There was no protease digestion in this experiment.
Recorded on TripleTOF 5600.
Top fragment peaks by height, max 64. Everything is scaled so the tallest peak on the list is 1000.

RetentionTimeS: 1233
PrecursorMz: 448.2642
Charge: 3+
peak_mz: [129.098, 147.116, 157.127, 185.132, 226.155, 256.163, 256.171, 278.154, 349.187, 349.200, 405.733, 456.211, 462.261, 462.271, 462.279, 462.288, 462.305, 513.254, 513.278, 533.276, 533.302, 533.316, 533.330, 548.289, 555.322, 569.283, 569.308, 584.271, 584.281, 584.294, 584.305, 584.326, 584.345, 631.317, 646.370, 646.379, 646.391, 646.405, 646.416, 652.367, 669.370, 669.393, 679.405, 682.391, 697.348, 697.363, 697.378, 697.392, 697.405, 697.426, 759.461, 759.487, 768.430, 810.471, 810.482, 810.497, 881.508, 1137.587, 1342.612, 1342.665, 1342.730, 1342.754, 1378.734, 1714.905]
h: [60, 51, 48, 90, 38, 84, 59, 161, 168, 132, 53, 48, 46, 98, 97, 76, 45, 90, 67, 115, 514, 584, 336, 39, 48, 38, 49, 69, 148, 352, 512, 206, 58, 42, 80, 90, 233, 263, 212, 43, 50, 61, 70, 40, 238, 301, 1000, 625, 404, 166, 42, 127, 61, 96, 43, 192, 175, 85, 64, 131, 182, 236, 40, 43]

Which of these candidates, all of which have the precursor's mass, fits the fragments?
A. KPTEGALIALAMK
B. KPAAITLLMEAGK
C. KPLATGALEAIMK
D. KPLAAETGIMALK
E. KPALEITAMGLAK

Answer: A
Matched b and y ions per candidate: 13 for A, 1 for B, 6 for C, 4 for D and 1 for E.

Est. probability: 99%
Peak identities:
226.155	b2
278.154	y2
349.187	y3
349.200	b7^2
405.733	b8^2
456.211	int. PTEGA
462.271	y4
533.316	y5
584.305	b6
646.391	y6
669.393	a7
697.392	b7
759.487	y7
810.471	b8
881.508	b9